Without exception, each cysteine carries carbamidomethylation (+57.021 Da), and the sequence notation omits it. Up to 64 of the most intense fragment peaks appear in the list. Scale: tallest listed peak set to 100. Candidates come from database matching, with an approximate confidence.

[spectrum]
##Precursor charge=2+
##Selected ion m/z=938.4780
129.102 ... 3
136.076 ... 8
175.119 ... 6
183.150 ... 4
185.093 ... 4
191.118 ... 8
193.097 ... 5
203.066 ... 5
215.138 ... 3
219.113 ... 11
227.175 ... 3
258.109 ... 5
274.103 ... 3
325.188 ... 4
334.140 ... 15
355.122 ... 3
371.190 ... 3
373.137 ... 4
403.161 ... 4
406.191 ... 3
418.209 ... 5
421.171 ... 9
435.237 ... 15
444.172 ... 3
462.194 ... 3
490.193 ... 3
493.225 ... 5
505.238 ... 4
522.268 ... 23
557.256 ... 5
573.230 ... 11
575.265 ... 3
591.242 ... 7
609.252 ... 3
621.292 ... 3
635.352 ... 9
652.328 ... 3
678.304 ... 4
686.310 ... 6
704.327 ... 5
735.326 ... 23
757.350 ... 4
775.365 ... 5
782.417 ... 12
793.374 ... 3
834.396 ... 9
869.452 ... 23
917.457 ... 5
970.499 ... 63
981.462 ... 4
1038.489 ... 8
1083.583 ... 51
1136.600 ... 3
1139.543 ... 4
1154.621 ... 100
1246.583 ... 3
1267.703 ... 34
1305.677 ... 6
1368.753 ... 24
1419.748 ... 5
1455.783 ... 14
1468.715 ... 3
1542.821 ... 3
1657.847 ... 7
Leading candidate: FADSSTIAITSFISPYR [confident]
Precursor error: +0.0 ppm
Share of listed intensity explained: 76%
Organism: Verticillium dahliae
Measured neutral mass: 1874.941 Da
Cleavage: one end was not made by the enzyme
Fragment matches:
* 1154.62 = y10
* 970.50 = y8
* 1083.58 = y9
* 1267.70 = y11
* 1368.75 = y12
* 869.45 = y7
* 522.27 = y4
* 334.14 = b3
* 435.24 = y3
* 1455.78 = y13
* 782.42 = y6
* 219.11 = b2
* 421.17 = b4
* 635.35 = y5
* 136.08 = Y immonium
* 191.12 = a2
* 591.24 = b6-H2O
* 1657.85 = y15
* 175.12 = y1
* 775.37 = b8-H2O
* 418.21 = y3-NH3
* 203.07 = int. DS
* 704.33 = b7-H2O
* 185.09 = int. SP
* 403.16 = b4-H2O
* 505.24 = y4-NH3
* 490.19 = b5-H2O
* 274.10 = int. ADS
* 1542.82 = y14
* 609.25 = b6
* 215.14 = int. TI
* 1136.60 = y10-H2O
* 793.37 = b8

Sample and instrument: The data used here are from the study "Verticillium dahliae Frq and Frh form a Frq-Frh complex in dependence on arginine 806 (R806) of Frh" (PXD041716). Organism(s): Verticillium dahliae JR2. Protein digestion was performed with trypsin. Analysis was carried out on Q Exactive HF. These are deconvoluted peaks, so an ion of higher charge, the precursor included, can appear at its 1+ m/z.